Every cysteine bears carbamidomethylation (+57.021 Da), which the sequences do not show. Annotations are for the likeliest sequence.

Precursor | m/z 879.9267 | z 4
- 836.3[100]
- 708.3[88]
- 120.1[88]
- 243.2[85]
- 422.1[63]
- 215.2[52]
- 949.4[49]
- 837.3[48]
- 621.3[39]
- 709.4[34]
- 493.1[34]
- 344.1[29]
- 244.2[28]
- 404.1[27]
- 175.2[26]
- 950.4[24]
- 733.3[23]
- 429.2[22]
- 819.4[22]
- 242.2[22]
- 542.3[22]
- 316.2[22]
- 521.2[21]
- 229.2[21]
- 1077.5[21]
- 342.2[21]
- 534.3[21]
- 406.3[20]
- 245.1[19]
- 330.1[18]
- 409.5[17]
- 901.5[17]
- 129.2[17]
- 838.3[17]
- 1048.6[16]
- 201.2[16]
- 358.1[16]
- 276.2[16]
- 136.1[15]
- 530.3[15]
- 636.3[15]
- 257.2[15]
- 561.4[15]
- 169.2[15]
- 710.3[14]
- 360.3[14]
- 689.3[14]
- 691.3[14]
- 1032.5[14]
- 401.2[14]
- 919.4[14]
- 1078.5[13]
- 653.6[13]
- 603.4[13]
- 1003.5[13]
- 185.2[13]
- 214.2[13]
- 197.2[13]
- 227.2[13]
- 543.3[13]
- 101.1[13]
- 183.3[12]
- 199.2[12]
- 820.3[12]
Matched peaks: 175.2 [y1+], 406.3 [y3+], 534.3 [y4+], 621.3 [y5+], 708.3 [y6+], 836.3 [y7+], 949.4 [y8+], 1077.5 [y9+], 243.2 [b2+], 342.2 [b3+], 733.3 [b6+], 901.5 [b8+], 1048.6 [b9+], 691.3 [y6-NH3+], 819.4 [y7-NH3+], 215.2 [a2+], 120.1 [imm F], 709.4 [y6+ iso1], 820.3 [y7-NH3+ iso1], 837.3 [y7+ iso1], 950.4 [y8+ iso1], 1078.5 [y9+ iso1]
Best candidate: IEVEDFPAFILVDDKGNDFFQQIQSSQCAR, high
Modified residues: only the fixed ones
Calculated monoisotopic mass: 3515.6667 Da
Precursor error: +3.1 ppm
Cleavages seen: 13 of 29
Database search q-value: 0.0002
Measured neutral mass: 3515.678 Da
Residues whose order the peaks leave open: I1-E2, E4-F6, P7-A8, I10-Q21, C28-A29

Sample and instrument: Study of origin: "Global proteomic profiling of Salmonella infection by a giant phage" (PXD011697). The sample was taken from Salmonella phage SPN3US. Experimental condition: material: cells; medium: M9CA medium with glucose. Proteins were proteolysed with trypsin. Tandem mass spectra were obtained on Orbitrap Fusion Lumos. Expect fragment mass errors of up to 0.5 m/z.